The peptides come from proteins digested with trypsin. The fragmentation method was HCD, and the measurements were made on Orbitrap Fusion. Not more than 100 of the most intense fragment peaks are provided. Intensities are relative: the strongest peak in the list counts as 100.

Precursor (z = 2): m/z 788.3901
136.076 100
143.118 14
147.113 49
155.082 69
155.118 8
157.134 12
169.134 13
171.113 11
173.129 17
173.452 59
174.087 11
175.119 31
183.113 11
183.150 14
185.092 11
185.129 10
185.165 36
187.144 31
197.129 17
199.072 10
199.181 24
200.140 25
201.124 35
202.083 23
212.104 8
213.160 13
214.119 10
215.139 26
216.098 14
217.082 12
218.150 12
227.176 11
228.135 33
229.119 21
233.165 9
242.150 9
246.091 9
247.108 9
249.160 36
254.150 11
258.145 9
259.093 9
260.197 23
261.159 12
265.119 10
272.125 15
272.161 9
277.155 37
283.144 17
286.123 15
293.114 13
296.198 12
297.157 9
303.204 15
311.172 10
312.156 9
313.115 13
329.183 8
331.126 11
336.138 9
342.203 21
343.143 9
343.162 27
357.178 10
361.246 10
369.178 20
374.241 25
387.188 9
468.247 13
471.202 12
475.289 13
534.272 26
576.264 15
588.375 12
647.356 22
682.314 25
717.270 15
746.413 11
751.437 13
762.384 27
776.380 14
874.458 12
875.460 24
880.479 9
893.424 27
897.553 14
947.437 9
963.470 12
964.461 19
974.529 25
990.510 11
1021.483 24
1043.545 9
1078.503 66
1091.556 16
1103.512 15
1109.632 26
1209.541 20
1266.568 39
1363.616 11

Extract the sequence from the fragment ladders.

The neutral mass calculated from the precursor m/z 788.3901 and charge 2+ is 1574.766 Da.

y series, C-terminal end first, starting from the mass of water plus a proton (19.018):
y1 147.113: +128.095 = K
y(n) 303.204: +156.091 = a gap consistent with R, or G + V
y(n) 374.241: +71.037 = A
y(n) 534.272: +160.031 = C(+57.02)
y(n) 647.356: +113.084 = L/I
y(n) 762.384: +115.028 = D
y(n) 893.424: +131.040 = M
y(n) 964.461: +71.037 = A
y(n) 1021.483: +57.022 = G
y(n) 1078.503: +57.020 = G
y(n) 1209.541: +131.038 = M
y(n) 1266.568: +57.027 = G
y(n) 1363.616: +97.048 = P
Subtract the last y ion from the whole peptide (MH+): 212.16 = a gap consistent with L/I + V

Together the steps give [212.16]PGMGGAMDLC[Carbamidomethyl]A[156.091]K, with each open stretch written as its mass. L = Leu or Ile.

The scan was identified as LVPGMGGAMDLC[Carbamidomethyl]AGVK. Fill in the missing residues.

Gap 212.16 -> LV (212.152)
Gap 156.091 -> GV (156.090)
Whole peptide: calculated 1574.762 Da, measured 1574.766.

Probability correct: 99%
What each peak is: y11 at 1078.503, y1 at 147.113, y13 at 1266.568, a2 at 185.165, AGV internal at 228.135, y8 at 893.424, y7 at 762.384, y5 at 534.272, y14 2+ at 682.314, y4 at 374.241, y10 at 1021.483, y6 at 647.356, y12 at 1209.541, y9 at 964.461, y3 at 303.204, PGM internal at 286.123, b2 at 213.160, PGMGGA internal at 471.202, y14 at 1363.616, VPG internal at 254.150, y9-NH3 at 947.437, PGMG internal at 343.143, GMG internal at 246.091